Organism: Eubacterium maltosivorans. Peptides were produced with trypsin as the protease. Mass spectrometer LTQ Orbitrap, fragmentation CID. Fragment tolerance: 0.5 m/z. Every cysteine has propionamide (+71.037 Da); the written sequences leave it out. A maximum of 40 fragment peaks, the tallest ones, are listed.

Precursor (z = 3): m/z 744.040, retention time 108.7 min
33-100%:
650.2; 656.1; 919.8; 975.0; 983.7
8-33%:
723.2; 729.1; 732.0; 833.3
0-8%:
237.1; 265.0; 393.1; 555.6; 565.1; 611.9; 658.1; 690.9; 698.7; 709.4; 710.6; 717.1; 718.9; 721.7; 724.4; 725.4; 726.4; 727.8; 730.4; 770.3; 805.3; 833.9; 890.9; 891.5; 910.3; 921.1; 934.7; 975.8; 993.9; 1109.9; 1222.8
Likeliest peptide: TYQGDGDLASIGTAEIIHAAAR (confidence 0.90)
Modified residues: none
Bond coverage: 6 of 21
Stretches of unproven order: T1-Y2, G6-L8, A9-S10, I11-R22
Labelled peaks:
m/z 983.7: y20^2+
m/z 919.8: y19^2+
m/z 656.1: y20^3+
m/z 650.2: y20-18^3+
m/z 833.3: y17^2+ or b8-17
m/z 237.1: a2
m/z 265.0: b2
m/z 690.9: y14^2+
m/z 890.9: y18^2+
m/z 565.1: b5
m/z 611.9: y12^2+
m/z 393.1: b3
m/z 1222.8: y12